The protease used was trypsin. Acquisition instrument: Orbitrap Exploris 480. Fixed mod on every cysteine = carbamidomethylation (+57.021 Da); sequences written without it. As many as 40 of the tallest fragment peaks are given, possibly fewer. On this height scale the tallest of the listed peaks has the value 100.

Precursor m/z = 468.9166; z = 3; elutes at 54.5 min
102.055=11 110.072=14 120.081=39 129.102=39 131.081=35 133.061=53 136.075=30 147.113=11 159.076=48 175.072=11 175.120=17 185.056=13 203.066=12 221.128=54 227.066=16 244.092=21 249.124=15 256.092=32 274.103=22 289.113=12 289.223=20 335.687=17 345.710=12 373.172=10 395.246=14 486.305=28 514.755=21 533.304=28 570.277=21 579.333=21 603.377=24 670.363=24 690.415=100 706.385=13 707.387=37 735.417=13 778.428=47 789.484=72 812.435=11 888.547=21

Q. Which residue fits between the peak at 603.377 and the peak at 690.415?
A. Gap of 87.038 observed, consistent with residue mass 87.032 for serine (S).

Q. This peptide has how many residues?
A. It contains 13 residues.

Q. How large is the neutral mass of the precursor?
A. 1403.728 Da, from (m/z − 1.00728) × 3.

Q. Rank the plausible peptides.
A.
1) DQDSAVVSSNIK(me)K (confidence 90%)

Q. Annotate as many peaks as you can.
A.
- 129.102: y1-H2O
- 147.113: y1
- 227.066: b2-NH3
- 244.092: b2
- 256.092: internal-DSA-H2O
- 274.103: internal-DSA
- 289.113: internal-SSN
- 289.223: y2
- 345.710: y6++
- 373.172: internal-DSAV
- 395.246: y7++
- 603.377: y5
- 690.415: y6
- 789.484: y7
- 888.547: y8

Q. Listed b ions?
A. b2.

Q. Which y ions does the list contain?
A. y1, y2, y5, y6, y7 and y8.

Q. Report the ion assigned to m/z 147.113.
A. The ion at m/z 147.113 is y1, corresponding to the last residue (K), charge 1+.

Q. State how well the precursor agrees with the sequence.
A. A theoretical m/z of 468.9158 puts the error at +1.7 ppm.